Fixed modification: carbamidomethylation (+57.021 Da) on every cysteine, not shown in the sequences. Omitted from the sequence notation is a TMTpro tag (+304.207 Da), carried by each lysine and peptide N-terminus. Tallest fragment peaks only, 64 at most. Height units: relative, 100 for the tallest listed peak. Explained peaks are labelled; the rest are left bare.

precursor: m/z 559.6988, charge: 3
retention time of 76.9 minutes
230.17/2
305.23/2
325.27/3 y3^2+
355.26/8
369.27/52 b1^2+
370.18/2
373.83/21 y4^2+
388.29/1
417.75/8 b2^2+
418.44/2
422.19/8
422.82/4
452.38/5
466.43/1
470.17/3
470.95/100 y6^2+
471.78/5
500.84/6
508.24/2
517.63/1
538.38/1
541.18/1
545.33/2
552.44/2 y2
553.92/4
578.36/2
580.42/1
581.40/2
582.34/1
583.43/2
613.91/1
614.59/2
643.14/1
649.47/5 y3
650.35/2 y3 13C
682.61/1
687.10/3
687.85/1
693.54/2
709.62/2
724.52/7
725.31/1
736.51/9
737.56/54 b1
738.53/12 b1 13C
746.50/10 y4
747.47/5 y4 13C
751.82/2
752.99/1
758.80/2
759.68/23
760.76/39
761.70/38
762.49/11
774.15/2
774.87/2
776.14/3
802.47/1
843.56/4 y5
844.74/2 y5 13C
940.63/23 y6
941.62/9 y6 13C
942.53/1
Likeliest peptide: KPPPPTK
How sure: 0.99
Modifications: only the fixed ones | Calculated monoisotopic mass: 1676.0807 Da | Error: -3.6 ppm | Share of listed intensity explained: 58% | Backbone bonds with an ion: 5 of 6 | Measured neutral mass: 1676.075 Da

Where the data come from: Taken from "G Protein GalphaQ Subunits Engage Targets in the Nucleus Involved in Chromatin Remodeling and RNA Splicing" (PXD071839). The specimen is from Homo sapiens. The sample: strain: HEK293A; material: cells; extract: streptavidin pulldown of biotinylated proteins; multiplexed conditions: Galphaq(Q209L)-TurboID, Galphaq(wild type)-TurboID, TurboID-CaaX control. Proteolytic enzyme: trypsin. Instrument = Orbitrap Fusion; fragmentation = CID. Fragment m/z values are accurate only to about 0.5.